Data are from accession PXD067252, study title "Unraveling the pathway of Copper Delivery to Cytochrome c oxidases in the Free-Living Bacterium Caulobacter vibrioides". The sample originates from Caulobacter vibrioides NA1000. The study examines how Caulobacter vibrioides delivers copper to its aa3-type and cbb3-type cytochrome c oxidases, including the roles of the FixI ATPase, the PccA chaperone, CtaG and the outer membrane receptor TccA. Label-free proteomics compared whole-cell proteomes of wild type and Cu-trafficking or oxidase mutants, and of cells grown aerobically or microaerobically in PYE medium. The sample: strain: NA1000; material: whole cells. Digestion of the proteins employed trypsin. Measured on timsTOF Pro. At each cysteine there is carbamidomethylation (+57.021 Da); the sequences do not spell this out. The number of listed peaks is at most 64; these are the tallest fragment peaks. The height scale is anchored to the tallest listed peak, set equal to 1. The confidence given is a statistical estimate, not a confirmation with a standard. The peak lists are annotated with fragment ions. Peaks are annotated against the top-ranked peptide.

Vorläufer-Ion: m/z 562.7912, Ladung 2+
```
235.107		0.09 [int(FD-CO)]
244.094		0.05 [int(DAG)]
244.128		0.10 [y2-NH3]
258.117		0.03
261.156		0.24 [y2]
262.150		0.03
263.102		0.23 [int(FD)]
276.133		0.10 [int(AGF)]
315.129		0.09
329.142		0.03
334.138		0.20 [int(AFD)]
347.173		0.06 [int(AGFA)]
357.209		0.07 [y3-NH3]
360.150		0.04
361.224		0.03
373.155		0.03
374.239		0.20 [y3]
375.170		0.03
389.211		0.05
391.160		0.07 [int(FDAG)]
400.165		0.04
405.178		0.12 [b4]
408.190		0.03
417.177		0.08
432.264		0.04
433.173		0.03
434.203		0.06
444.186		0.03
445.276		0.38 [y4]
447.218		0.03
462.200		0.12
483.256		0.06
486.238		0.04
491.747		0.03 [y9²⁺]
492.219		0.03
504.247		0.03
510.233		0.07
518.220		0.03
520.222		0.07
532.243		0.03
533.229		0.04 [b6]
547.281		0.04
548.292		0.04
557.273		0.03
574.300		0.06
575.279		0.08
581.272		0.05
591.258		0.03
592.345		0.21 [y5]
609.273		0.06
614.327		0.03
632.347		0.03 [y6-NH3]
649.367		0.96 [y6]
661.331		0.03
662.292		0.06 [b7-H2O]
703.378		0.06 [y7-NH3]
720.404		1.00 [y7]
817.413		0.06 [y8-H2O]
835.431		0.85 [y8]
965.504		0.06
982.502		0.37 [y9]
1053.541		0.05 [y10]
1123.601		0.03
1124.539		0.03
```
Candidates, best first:
#1 AAFDAGFALNK, 0.99
Chemical formula: C52H77N13O15
Explained intensity: 77%
Bond coverage: 9 of 10
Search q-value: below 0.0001
Neutral mass: 1123.568 Da